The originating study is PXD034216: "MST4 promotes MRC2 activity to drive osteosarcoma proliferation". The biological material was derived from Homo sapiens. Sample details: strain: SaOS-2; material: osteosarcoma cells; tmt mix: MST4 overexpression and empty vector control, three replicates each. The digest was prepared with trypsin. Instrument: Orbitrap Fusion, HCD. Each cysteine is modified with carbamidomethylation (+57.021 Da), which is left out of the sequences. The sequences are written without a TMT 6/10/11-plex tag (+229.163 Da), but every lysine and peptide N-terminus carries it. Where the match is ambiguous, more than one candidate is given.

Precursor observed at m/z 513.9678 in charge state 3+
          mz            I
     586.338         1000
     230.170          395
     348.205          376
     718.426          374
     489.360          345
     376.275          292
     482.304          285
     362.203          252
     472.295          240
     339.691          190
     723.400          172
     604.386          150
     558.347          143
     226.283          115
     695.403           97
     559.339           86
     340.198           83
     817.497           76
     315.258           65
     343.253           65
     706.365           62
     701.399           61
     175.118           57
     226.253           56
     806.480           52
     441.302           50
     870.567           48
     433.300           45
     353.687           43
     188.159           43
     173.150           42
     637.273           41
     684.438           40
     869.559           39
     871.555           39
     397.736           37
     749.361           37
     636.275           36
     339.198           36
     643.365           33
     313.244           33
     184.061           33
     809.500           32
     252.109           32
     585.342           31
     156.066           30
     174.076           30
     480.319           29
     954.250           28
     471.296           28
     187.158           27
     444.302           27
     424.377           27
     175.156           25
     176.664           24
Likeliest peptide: LENHVNDIK, 99%
Mods: only the fixed ones | Calculated monoisotopic mass: 1538.8822 Da | Share of listed intensity explained: 63% | Backbone bonds with an ion: 8 of 8 | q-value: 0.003 | Measured neutral mass: 1538.882 Da | Stretches of unproven order: none
Ion assignments:
tag ion	230.170
NH internal	252.109
a1	315.258
b1	343.253
b4-NH3(2+)	353.687
b4(2+)	362.203
y1	376.275
a2	444.302
b2	472.295
y2	489.360
a3	558.347
b3	586.338
y3	604.386
a4	695.403
y4-NH3	701.399
b4-NH3	706.365
y4	718.426
b4	723.400
y5	817.497